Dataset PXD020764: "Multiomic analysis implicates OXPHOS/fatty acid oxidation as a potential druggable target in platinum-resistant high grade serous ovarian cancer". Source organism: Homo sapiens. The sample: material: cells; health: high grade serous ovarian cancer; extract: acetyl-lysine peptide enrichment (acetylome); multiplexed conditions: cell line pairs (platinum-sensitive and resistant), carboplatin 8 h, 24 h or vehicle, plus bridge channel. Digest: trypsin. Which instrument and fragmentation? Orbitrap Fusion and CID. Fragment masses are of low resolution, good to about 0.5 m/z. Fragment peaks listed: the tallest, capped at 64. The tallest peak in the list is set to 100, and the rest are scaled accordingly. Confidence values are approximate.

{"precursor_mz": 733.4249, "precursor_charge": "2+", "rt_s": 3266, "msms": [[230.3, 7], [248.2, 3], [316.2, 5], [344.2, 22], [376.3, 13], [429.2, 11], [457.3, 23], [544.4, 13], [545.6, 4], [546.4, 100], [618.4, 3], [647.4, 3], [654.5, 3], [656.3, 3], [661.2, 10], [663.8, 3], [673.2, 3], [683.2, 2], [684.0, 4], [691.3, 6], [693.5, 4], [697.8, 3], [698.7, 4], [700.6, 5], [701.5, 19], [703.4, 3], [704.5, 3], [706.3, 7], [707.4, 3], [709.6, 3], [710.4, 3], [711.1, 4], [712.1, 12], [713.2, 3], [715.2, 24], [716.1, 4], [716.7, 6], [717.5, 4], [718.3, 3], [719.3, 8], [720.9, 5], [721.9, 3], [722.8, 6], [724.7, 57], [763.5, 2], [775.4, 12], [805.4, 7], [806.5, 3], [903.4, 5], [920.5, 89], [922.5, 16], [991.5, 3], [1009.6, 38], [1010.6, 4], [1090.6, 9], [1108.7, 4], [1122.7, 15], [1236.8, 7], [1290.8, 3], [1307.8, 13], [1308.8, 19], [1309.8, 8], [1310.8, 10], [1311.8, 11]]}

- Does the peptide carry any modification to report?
  The answer is yes: a TMT 6/10/11-plex tag on the N-terminus, acetylation on K7 and a TMT 6/10/11-plex tag on K8.

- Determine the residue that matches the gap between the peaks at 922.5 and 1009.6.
  Here the gap is 87.1, a match for serine (S) with its residue mass of 87.0.

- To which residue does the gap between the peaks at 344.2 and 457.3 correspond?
  Taking the difference yields 113.1, in agreement with leucine or isoleucine (L/I), residue mass 113.1.

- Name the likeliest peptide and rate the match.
  1. (+229.16)-NISFNDK(+42.01)K(+229.16) (99%)

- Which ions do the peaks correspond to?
  376.3 [y1] | 546.4 [y2] | 775.4 [y4] | 922.5 [y5] | 1009.6 [y6] | 1122.7 [y7] | 344.2 [b1] | 457.3 [b2] | 544.4 [b3] | 691.3 [b4] | 805.4 [b5] | 920.5 [b6] | 1090.6 [b7] | 991.5 [y6-H2O] | 903.4 [b6-NH3] | 316.2 [a1] | 429.2 [a2] | 724.7 [precursor-H2O 2+] | 806.5 [b5 isotope] | 1010.6 [y6 isotope]

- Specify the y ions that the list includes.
  y1, y2, y4, y5, y6 and y7.

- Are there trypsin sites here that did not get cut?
  None were missed.